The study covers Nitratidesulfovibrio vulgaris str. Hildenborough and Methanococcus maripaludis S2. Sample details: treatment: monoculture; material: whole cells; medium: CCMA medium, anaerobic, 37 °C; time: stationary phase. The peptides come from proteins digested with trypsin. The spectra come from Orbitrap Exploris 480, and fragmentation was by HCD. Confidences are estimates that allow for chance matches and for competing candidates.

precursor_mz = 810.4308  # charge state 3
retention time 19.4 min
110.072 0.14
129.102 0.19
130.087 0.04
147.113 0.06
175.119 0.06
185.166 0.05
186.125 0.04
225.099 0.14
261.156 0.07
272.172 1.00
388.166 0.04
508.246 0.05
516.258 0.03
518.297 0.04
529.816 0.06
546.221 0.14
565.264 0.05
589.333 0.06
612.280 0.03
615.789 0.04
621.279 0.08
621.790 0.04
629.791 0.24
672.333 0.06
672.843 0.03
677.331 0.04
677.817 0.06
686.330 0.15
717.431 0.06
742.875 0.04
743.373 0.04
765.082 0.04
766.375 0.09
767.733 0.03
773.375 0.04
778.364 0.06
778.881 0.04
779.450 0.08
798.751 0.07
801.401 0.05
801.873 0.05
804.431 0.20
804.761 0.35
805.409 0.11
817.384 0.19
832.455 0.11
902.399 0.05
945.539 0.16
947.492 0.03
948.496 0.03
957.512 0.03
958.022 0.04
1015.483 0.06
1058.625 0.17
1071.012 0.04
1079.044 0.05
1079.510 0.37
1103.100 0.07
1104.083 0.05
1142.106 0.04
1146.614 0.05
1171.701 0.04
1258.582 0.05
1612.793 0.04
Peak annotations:
  147.113 y1
  261.156 y2
  518.297 y4
  589.333 y5
  717.431 y6
  832.455 y7
  945.539 y8
  1058.625 y9
  529.816 y9(2+)
  1171.701 y10
  957.512 y16(2+)
  1103.100 y18(2+)
  1146.614 y19(2+)
  225.099 b2
  388.166 b3
  516.258 b4
  902.399 b7
  1015.483 b8
  508.246 b8(2+)
  565.264 b9(2+)
  1258.582 b10
  629.791 b10(2+)
  686.330 b11(2+)
  742.875 b12(2+)
  1142.106 b19(2+)
  129.102 y1-H2O
  130.087 y1-NH3
  948.496 y16-H2O(2+)
  621.279 b10-NH3(2+)
  677.331 b11-H2O(2+)
  677.817 b11-NH3(2+)
  947.492 b16-H2O(2+)
  804.431 precursor-H2O(3+)
  804.761 precursor-NH3(3+)
  110.072 Imm-H
  743.373 b12(2+) iso1
  958.022 y16(2+) iso1
Best hit: HSYKQEEINEILIDKAKENK, high
PTMs: none
Share of listed intensity explained: 52%
Cleavages seen: 16 of 19
Source protein: uroporphyrinogen-III C-methyltransferase (cobA, Q6LYM4)
Organism: Methanococcus maripaludis